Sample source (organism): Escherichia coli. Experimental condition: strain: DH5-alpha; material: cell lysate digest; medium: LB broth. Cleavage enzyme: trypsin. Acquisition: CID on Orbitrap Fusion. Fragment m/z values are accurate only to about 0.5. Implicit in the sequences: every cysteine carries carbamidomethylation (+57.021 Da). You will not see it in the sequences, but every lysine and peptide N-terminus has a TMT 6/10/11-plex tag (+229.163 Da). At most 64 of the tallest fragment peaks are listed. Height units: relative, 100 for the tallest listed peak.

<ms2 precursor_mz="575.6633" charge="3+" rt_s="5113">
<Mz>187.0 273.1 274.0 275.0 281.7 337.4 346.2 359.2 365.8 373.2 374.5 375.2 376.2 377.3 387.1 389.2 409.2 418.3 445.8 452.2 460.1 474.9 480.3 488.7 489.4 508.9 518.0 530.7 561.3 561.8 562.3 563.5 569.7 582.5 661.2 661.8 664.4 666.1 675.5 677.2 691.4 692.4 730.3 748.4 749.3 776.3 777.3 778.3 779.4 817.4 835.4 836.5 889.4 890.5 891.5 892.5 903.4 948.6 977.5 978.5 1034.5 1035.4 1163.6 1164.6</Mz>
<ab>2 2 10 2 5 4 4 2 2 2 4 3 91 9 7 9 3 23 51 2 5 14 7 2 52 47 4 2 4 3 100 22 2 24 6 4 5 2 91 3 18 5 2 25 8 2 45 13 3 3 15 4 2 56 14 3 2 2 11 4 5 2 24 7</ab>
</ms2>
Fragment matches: {"376.2": "y1 +K", "562.3": "y2 +W", "281.7": "y2^2+", "691.4": "y3 +E", "346.2": "y3^2+", "748.4": "y4 +G", "835.4": "y5 +S", "418.3": "y5^2+", "948.6": "y6 +I", "474.9": "y6^2+", "664.4": "b4", "777.3": "b5 +I", "389.2": "b5^2+", "890.5": "b6 +I", "445.8": "b6^2+", "977.5": "b7 +S", "489.4": "b7^2+", "1034.5": "b8 +G", "518.0": "b8^2+", "1163.6": "b9 +E", "582.5": "b9^2+", "675.5": "b10^2+ +W", "817.4": "y5-18", "409.2": "y5-18^2+", "480.3": "b7-18^2+", "508.9": "b8-18^2+", "377.3": "y1 isotope", "563.5": "y2 isotope", "692.4": "y3 isotope", "749.3": "y4 isotope", "778.3": "b5 isotope", "836.5": "y5 isotope", "891.5": "b6 isotope", "978.5": "b7 isotope", "1035.4": "b8 isotope", "1164.6": "b9 isotope"}
Proposed sequence: FSEAIISGEWK
How sure: 0.99
Other possibilities: none
Mods: only the fixed ones; Theoretical neutral mass: 1723.9551 Da; Error: +7.5 ppm; Organism: Escherichia coli; Specificity: one end was not made by the enzyme; Order taken from the database: F1-A4